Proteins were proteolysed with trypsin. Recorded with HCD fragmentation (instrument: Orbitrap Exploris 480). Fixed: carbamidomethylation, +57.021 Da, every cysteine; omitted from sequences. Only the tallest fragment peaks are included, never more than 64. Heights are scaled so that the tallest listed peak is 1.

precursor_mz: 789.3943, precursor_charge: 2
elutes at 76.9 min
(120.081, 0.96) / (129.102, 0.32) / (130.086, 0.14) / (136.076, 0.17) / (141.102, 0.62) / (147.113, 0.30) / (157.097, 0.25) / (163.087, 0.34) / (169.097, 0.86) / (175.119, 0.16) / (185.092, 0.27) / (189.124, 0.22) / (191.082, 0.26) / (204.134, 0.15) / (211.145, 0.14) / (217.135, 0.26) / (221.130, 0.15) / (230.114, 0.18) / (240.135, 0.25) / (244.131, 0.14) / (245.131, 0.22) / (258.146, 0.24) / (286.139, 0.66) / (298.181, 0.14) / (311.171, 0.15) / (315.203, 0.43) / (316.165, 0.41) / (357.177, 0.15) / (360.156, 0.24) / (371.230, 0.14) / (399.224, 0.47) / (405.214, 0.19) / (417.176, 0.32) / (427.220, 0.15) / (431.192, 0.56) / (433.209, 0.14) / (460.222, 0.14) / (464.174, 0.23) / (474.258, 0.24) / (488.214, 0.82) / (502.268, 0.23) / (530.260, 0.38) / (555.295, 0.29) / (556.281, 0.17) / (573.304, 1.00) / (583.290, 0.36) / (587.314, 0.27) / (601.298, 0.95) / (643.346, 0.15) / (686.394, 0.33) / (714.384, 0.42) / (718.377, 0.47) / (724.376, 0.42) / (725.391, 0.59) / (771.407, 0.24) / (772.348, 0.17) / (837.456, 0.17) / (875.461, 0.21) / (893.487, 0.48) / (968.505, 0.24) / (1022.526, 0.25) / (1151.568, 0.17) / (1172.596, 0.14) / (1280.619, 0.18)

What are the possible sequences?
SPLEEFADTLRDGK (99%)

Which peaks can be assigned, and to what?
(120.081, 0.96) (imm. F) / (129.102, 0.32) (y1-H2O) / (130.086, 0.14) (y1-NH3) / (136.076, 0.17) (?) / (141.102, 0.62) (?) / (147.113, 0.30) (y1) / (157.097, 0.25) (a2) / (163.087, 0.34) (?) / (169.097, 0.86) (?) / (175.119, 0.16) (?) / (185.092, 0.27) (b2) / (189.124, 0.22) (?) / (191.082, 0.26) (?) / (204.134, 0.15) (y2) / (211.145, 0.14) (?) / (217.135, 0.26) (?) / (221.130, 0.15) (?) / (230.114, 0.18) (?) / (240.135, 0.25) (?) / (244.131, 0.14) (?) / (245.131, 0.22) (?) / (258.146, 0.24) (?) / (286.139, 0.66) (?) / (298.181, 0.14) (b3) / (311.171, 0.15) (?) / (315.203, 0.43) (?) / (316.165, 0.41) (?) / (357.177, 0.15) (?) / (360.156, 0.24) (?) / (371.230, 0.14) (?) / (399.224, 0.47) (a4) / (405.214, 0.19) (?) / (417.176, 0.32) (?) / (427.220, 0.15) (b4) / (431.192, 0.56) (?) / (433.209, 0.14) (?) / (460.222, 0.14) (?) / (464.174, 0.23) (?) / (474.258, 0.24) (?) / (488.214, 0.82) (?) / (502.268, 0.23) (?) / (530.260, 0.38) (?) / (555.295, 0.29) (?) / (556.281, 0.17) (?) / (573.304, 1.00) (?) / (583.290, 0.36) (?) / (587.314, 0.27) (?) / (601.298, 0.95) (?) / (643.346, 0.15) (?) / (686.394, 0.33) (?) / (714.384, 0.42) (?) / (718.377, 0.47) (?) / (724.376, 0.42) (?) / (725.391, 0.59) (?) / (771.407, 0.24) (?) / (772.348, 0.17) (?) / (837.456, 0.17) (?) / (875.461, 0.21) (y8) / (893.487, 0.48) (?) / (968.505, 0.24) (?) / (1022.526, 0.25) (y9) / (1151.568, 0.17) (y10) / (1172.596, 0.14) (?) / (1280.619, 0.18) (y11)

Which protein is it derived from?
Small ribosomal subunit protein uS5 (RPS2, A0ABP0BII4, Sporothrix eucalyptigena), residues 250 to 263; the same sequence is also encoded elsewhere (other genes: 1).

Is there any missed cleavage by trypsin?
1, after R11.